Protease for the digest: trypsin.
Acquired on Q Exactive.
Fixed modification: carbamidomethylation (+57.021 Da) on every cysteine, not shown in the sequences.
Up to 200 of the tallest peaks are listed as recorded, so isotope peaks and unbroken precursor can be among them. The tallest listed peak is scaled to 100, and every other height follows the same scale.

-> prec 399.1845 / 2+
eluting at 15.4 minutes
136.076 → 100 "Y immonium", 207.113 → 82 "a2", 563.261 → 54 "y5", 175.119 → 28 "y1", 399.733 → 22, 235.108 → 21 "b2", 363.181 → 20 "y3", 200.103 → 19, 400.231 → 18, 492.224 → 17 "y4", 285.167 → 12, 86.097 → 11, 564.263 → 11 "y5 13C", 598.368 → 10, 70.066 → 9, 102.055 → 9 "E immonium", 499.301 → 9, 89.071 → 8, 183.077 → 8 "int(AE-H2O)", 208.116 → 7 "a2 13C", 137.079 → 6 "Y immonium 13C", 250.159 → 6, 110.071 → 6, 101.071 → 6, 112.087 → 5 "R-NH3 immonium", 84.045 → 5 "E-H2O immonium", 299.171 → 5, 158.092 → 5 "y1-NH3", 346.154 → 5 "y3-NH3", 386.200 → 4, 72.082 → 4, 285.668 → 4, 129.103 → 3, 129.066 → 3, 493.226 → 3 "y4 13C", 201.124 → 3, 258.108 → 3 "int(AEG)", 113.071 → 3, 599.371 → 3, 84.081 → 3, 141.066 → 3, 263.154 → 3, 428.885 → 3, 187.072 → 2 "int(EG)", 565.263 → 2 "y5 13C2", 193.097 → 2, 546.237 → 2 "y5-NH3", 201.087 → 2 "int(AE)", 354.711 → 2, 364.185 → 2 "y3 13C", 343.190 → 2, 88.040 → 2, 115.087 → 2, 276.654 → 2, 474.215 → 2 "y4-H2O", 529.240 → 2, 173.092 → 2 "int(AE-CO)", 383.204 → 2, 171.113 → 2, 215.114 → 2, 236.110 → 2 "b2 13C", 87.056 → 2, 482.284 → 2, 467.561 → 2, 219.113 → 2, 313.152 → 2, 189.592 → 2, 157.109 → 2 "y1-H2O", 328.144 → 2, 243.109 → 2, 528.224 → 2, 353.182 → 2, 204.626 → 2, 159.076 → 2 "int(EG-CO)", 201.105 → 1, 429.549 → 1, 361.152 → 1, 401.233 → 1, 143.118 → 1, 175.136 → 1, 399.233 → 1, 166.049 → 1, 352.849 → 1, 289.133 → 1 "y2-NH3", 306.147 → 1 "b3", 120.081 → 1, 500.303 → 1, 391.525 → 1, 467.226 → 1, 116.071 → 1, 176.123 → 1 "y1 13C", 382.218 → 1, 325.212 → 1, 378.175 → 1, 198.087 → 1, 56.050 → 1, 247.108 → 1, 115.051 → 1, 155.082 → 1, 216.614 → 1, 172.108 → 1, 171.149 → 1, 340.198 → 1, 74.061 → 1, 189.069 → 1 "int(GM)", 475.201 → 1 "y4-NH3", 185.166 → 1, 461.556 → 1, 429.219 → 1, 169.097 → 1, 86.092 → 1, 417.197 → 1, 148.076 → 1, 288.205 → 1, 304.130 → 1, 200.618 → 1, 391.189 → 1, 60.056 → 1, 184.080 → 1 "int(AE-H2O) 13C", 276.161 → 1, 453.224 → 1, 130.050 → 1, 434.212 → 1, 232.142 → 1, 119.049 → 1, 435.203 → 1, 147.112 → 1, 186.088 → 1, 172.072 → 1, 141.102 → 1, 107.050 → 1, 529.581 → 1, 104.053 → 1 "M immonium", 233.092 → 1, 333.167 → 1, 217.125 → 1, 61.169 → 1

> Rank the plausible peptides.
AYAEGMR (98%)
Looks chimeric with: AQVVPAGR, 2+, precursor 399.23. Ions: b2 (200.10), y2 (232.14), b3 (299.17), y4 (400.23), y5 (499.30), y6 (598.37)